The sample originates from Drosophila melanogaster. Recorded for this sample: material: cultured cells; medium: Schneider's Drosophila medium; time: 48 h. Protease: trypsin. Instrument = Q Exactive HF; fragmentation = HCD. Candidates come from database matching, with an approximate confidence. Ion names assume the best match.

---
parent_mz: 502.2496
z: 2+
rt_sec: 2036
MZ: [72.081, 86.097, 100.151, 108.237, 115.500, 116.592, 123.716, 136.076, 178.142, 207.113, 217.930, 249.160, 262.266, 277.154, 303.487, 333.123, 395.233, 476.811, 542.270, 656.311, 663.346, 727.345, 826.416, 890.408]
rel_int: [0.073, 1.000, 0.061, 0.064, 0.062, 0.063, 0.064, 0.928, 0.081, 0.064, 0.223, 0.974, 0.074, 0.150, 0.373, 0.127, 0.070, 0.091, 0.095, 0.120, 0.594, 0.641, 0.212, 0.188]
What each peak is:
m/z 395.233: y3 +FTK
m/z 542.270: y4 +M(ox)
m/z 656.311: y5 +N
m/z 727.345: y6 +A
m/z 890.408: y7 +Y
m/z 277.154: b2 +LY
m/z 663.346: y6-CH4SO
m/z 826.416: y7-CH4SO
m/z 249.160: a2
m/z 333.123: int(ANM(ox))
m/z 86.097: Imm-L/I
m/z 136.076: Imm-Y
Matches:
1. LYANM(ox)FTK: 99%
Calculated mass: 1002.4845 Da
Matched intensity: 80%
Backbone bonds with an ion: 5 of 7
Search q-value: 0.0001
Source protein: FK506-binding protein 59 (Fkbp59, Q9VL78)
Measured neutral mass: 1002.485 Da
Order not fixed by the main ion series: F6-K8